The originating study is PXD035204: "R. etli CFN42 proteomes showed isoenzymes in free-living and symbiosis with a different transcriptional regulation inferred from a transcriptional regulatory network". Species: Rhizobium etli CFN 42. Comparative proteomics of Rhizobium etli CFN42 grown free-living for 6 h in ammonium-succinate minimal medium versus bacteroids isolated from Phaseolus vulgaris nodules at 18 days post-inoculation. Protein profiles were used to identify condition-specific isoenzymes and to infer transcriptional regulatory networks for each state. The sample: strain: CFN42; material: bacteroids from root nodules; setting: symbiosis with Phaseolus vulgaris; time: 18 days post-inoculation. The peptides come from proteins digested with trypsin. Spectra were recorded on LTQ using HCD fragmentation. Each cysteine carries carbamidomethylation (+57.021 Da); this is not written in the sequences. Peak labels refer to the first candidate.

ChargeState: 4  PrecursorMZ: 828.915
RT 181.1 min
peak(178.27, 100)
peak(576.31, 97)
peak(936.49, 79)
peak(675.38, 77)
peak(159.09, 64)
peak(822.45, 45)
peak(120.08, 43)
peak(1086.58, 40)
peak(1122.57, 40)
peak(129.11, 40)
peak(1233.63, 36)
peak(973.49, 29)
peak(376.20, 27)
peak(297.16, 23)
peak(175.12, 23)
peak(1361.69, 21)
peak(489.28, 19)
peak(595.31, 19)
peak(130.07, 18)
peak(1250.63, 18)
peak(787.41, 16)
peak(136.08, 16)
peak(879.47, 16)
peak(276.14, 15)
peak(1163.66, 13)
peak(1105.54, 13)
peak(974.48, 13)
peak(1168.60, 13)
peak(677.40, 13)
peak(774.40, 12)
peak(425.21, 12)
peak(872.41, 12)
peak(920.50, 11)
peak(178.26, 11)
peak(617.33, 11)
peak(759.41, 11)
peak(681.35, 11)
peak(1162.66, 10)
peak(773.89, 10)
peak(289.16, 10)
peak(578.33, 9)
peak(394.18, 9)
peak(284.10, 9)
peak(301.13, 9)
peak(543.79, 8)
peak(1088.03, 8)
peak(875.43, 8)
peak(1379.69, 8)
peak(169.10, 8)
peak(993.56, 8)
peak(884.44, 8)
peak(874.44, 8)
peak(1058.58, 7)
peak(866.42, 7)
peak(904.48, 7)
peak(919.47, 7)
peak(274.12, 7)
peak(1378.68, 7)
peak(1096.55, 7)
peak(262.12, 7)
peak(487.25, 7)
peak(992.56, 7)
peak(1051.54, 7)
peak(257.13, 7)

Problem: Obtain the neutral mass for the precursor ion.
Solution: The m/z less the proton mass (1.00728), all multiplied by 4, is 3311.631 Da.

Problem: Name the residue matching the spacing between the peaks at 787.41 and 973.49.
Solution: Difference 186.08, in line with tryptophan (W) (residue mass 186.08).

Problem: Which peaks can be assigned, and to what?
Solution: 175.12 y1 +R, 289.16 y2 +N, 376.20 y3 +S, 489.28 y4 +L, 576.31 y5 +S, 675.38 y6 +V, 822.45 y7 +F, 936.49 y8 +N, 1122.57 y9 +W, 1250.63 y10 +Q, 1378.68 y11 +Q, 773.89 y13^2 +PA, 787.41 b8, 973.49 b9 +W, 487.25 b9^2, 1086.58 b10 +L, 543.79 b10^2, 1233.63 b11 +F, 617.33 b11^2, 1361.69 b12 +Q, 681.35 b12^2, 919.47 y8-17, 1105.54 y9-17, 875.43 b16-17^2, 1058.58 a10, 169.10 internal PA, 257.13 internal QQ, 262.12 internal FN, 276.14 internal FQ, 297.16 internal PAQ, 301.13 internal WN, 425.21 internal PAQQ, 120.08 immonium F, 159.09 immonium W, 774.40 y13^2 13C, 1379.69 y11 13C

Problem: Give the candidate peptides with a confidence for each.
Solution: GTSTGNRIWLFQFNGSPAQQWNFVSLSNR, probability 99%

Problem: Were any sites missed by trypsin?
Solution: Missed cleavages: 1; C-terminal to R7.